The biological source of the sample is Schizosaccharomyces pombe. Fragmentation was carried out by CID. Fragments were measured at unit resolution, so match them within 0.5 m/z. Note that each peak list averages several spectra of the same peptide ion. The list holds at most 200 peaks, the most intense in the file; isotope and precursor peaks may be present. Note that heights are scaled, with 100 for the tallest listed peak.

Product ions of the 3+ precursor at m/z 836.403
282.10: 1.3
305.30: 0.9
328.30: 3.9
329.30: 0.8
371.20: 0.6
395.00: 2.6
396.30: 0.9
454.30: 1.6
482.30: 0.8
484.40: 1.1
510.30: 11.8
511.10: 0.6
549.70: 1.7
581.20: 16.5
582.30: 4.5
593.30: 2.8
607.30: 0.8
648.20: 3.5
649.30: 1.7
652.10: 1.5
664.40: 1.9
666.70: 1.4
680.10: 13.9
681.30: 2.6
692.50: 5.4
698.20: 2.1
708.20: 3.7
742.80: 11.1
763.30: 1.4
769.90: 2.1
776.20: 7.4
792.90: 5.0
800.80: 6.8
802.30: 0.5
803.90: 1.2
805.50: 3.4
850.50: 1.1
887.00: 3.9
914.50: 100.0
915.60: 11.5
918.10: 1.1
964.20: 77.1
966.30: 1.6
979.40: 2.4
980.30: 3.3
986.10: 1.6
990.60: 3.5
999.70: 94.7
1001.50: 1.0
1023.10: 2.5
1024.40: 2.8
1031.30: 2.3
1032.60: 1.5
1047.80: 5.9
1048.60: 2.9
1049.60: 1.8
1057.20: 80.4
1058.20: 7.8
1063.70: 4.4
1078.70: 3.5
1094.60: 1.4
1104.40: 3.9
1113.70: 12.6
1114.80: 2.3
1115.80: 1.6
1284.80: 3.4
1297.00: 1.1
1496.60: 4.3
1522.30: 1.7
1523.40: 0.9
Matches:
1) Q(pyro)AVLDAVEDVAEWLEIHGEDASK	90%
Mods: cyclisation to pyroglutamate on Q1
Formula: C110H167N27O40
Calculated mass: 2506.1864 Da
Cleavages seen: 5 of 22
Ions assigned: b4+ 395.00; b5+ 510.30; b5+ iso1 511.10; b6+ 581.20; b6+ iso1 582.30; b7+ 680.10; y13++ or y20+++ 742.80; y16++ 914.50; y17++ 964.20; y18-H2O++ 990.60; y18++ 999.70; y19++ 1057.20; y20++ 1113.70